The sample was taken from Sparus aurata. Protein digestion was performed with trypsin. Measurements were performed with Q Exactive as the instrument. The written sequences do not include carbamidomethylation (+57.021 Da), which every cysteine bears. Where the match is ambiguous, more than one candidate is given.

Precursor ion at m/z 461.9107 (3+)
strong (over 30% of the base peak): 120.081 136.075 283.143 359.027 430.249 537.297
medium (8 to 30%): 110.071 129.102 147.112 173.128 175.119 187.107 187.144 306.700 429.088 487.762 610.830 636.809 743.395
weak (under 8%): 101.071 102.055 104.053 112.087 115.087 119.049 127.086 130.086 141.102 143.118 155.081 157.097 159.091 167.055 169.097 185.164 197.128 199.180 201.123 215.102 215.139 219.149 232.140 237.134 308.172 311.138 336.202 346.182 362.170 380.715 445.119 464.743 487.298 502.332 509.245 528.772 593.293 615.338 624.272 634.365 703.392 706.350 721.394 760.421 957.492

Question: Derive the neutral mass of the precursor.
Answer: By the relation M = (m/z − 1.00728) × 3, M is 1382.710 Da.

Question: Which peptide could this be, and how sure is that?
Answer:
* YFVDVGAMAVRR (0.99)

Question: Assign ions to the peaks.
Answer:
y1 175.119
y7 760.421
y7²⁺ 380.715
y8²⁺ 430.249
y9²⁺ 487.762
y10²⁺ 537.297
y11²⁺ 610.830
b2 311.138
y5-NH3 615.338
y5-NH3²⁺ 308.172
y7-NH3 743.395
y9-NH3 957.492
a2 283.143
int VG-CO 129.102
int VG 157.097
int VD-CO 187.107
int VD 215.102
int FVD 362.170
M immonium 104.053
R-NH3 immonium 112.087
F immonium 120.081
Y immonium 136.075

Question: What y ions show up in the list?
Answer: y1, y7, y8, y9, y10 and y11.